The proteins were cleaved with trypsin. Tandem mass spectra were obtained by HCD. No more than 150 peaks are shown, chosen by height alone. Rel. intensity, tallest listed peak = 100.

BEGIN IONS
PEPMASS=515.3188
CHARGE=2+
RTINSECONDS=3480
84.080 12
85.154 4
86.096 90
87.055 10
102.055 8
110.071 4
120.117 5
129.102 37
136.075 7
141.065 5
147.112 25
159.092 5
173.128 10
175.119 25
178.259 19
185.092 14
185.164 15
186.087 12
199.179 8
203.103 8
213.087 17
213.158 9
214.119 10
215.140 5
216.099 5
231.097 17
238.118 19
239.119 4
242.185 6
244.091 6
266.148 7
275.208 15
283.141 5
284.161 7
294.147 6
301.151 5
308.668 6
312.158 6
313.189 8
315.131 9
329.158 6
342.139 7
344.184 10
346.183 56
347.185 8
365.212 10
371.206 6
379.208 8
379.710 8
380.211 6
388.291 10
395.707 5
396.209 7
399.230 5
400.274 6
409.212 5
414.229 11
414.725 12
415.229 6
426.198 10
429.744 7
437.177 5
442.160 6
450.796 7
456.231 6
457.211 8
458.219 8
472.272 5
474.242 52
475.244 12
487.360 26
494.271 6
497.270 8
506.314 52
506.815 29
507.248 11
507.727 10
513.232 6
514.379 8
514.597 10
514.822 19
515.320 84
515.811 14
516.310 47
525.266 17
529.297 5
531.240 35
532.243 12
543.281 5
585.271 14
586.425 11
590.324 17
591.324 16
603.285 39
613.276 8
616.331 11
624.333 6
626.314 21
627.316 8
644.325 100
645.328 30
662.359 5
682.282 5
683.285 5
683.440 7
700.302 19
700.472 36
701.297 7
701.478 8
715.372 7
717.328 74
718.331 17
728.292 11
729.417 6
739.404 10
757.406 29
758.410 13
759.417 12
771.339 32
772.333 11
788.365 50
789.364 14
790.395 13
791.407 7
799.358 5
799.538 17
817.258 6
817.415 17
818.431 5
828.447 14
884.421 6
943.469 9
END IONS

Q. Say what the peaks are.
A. 147.112 y1; 275.208 y2; 388.291 y3; 487.360 y4; 586.425 y5; 700.472 y6; 799.538 y7; 400.274 y7++; 450.796 y8++; 231.097 b2; 543.281 b5; 129.102 y1-H2O; 683.440 y6-NH3; 213.087 b2-H2O; 312.158 b3-H2O; 426.198 b4-H2O; 525.266 b5-H2O; 624.333 b6-H2O; 102.055 a1; 203.103 a2; 506.314 parent-H2O++; 515.320 parent++; 313.189 internal-VNV; 84.080 imm(K-NH3); 86.096 imm(L/I); 87.055 imm(N); 506.815 parent-H2O++ isotope; 701.478 y6 isotope

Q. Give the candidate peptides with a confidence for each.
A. ETVNVVLKK (secure)

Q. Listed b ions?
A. b2 and b5.